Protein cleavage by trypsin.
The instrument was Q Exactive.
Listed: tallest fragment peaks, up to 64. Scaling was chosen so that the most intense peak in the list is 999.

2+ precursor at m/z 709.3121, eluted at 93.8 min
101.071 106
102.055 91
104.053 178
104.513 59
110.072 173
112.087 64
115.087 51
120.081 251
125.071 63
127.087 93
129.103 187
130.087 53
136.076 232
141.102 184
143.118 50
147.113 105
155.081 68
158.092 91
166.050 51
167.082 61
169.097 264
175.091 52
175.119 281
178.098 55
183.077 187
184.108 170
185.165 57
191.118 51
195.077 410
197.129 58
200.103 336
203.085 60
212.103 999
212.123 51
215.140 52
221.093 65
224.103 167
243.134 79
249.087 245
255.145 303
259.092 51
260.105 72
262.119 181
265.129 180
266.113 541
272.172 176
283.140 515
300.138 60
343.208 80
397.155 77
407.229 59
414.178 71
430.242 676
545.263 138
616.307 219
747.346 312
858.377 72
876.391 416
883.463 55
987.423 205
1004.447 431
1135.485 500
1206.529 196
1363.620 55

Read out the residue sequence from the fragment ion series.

A precursor at m/z 709.3121 with charge 2+ means a neutral mass of 1416.610 Da.

The y series goes from the C-terminus, and its starting value is water plus a proton (19.018):
y1 175.119: +156.101 = R
y2 272.172: +97.053 = P
y3 343.208: +71.036 = A
y4 430.242: +87.034 = S
y5 545.263: +115.021 = D
y6 616.307: +71.044 = A
y7 747.346: +131.039 = M
y8 876.391: +129.045 = E
y9 1004.447: +128.056 = Q
y10 1135.485: +131.038 = M
y11 1206.529: +71.044 = A
Intact peptide (MH+) less the final y ion: 211.09 = perhaps N + P (order unknown)

The b ions, taken from the N-terminus, build up from a proton (1.007):
b2 212.103: +211.096 = perhaps N + P (order unknown)
b3 283.140: +71.037 = A
b4 414.178: +131.038 = M

Combined: [211.096 Da]AMQEMADSAPR. These steps give only the mass of each gap.

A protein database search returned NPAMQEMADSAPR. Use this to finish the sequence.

Gap 211.096 -> NP (211.096)
Whole peptide: calculated 1416.613 Da, measured 1416.610.

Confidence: secure
Assignments:
imm(Q) 101.07
imm(E) 102.06
imm(M) 104.05
imm(R-NH3) 112.09
int. PA-CO 141.10
y1-NH3 158.09
int. PA 169.10
int. AM-CO 175.09
y1 175.12
a2 184.11
b2-NH3 195.08
int. AM 203.09
b2 212.10
a3 255.15
int. MQ 260.11
b3-H2O 265.13
b3-NH3 266.11
y2 272.17
b3 283.14
int. PAM 300.14
y3 343.21
b4-NH3 397.16
b4 414.18
y4 430.24
y5 545.26
y6 616.31
y7 747.35
y8-H2O 858.38
y8 876.39
y9-NH3 987.42
y9 1004.45
y10 1135.49
y11 1206.53